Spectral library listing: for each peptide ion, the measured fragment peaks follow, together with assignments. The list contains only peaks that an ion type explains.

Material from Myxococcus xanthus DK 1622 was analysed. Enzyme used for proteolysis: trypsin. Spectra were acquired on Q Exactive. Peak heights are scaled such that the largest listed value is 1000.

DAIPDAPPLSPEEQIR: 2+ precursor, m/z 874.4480
- mz:141.102 ab:45 (internal AP-28)
- mz:159.077 ab:35 (a2)
- mz:169.097 ab:18 (internal AP)
- mz:175.119 ab:122 (y1)
- mz:185.092 ab:26 (internal SP)
- mz:187.072 ab:93 (b2)
- mz:213.087 ab:200 (internal PD)
- mz:272.161 ab:42 (a3)
- mz:282.180 ab:56 (internal AIP)
- mz:284.124 ab:349 (internal PDA)
- mz:300.155 ab:66 (b3)
- mz:308.196 ab:37 (internal PPL)
- mz:381.177 ab:47 (internal PDAP)
- mz:395.229 ab:38 (internal PPLS)
- mz:416.261 ab:119 (y3)
- mz:534.787 ab:68 (y9^2+)
- mz:545.304 ab:33 (y4)
- mz:574.303 ab:16 (y10-18^2+)
- mz:583.315 ab:1000 (y10^2+)
- mz:591.312 ab:32 (internal PDAPPL)
- mz:618.834 ab:36 (y11^2+)
- mz:724.871 ab:174 (y13^2+)
- mz:771.401 ab:207 (y6)
- mz:858.430 ab:168 (y7)
- mz:865.437 ab:54 (prec-18^2+)
- mz:971.516 ab:43 (y8)
- mz:1068.569 ab:279 (y9)
- mz:1165.620 ab:556 (y10)
- mz:1236.659 ab:101 (y11)
- mz:1351.685 ab:50 (y12)
- mz:1448.735 ab:260 (y13)
Estimated confidence: high, 99%

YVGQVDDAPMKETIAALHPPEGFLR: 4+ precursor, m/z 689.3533
- mz:235.121 ab:36 (internal HP)
- mz:235.144 ab:1000 (a2)
- mz:263.139 ab:208 (b2)
- mz:285.156 ab:47 (internal VGQ)
- mz:330.130 ab:29 (internal VDD)
- mz:408.224 ab:274 (y7^2+)
- mz:476.757 ab:65 (y8^2+)
- mz:492.293 ab:25 (y4)
- mz:604.333 ab:29 (y11^2+)
- mz:636.340 ab:25 (y17^3+)
- mz:711.396 ab:36 (y13^2+)
- mz:718.385 ab:104 (y6)
- mz:736.701 ab:31 (y20^3+)
- mz:769.736 ab:42 (y21^3+)
- mz:770.070 ab:77 (y21^3+ 13C)
- mz:775.906 ab:27 (y14^2+)
- mz:812.423 ab:28 (y22^3+)
- mz:815.440 ab:786 (y7)
- mz:831.422 ab:197 (y23^3+)
- mz:905.486 ab:28 (y16^2+)
- mz:952.502 ab:127 (y8)
- mz:954.008 ab:113 (y17^2+)
- mz:954.512 ab:147 (y17^2+ 13C)
- mz:1104.560 ab:46 (y20^2+)
- mz:1154.103 ab:30 (y21^2+)
Estimated confidence: high, 99%